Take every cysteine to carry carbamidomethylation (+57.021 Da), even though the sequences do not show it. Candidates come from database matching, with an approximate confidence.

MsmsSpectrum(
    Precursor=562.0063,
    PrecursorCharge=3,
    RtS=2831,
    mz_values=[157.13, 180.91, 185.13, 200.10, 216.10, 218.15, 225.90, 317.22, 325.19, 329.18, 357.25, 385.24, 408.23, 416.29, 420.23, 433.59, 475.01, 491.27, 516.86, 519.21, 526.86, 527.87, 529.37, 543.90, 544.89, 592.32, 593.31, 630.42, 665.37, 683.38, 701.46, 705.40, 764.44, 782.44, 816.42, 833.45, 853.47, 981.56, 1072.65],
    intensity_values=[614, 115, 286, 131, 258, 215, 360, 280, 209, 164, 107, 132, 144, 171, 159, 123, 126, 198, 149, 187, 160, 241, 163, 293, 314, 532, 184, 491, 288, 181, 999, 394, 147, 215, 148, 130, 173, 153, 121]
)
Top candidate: ALTNLVGNSLATIVVAK
Posterior probability: 99%
Chemical formula: C75H134N20O23; Share of listed intensity explained: 38%; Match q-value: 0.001; Observed mass: 1682.997 Da
Ions assigned: {"218.15": "y2", "317.22": "y3", "416.29": "y4", "529.37": "y5", "630.42": "y6", "701.46": "y7", "1072.65": "y11", "185.13": "b2", "157.13": "a2", "329.18": "internal-LTN", "385.24": "internal-ATIV"}
Probably mixed in: LPNISASVAQLTACIK, 3+, precursor 562.65. Ions: b3 325.19, y3 420.23, y4 491.27, y5 592.32, b7 683.38, y6 705.40, b8 782.44

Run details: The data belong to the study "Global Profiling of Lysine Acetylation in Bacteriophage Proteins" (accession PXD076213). The study profiles lysine acetylation across the proteome of the Acinetobacter baumannii phage vB_AbaM_DLP3. It compares purified phage particles with phage-infected host cells sampled 15 minutes after infection, and tests several protein solubilisation methods (urea, RapiGest, deoxycholate) to improve coverage. Proteolytic enzyme: trypsin. Fragment spectra were generated by HCD and measured on Q Exactive HF.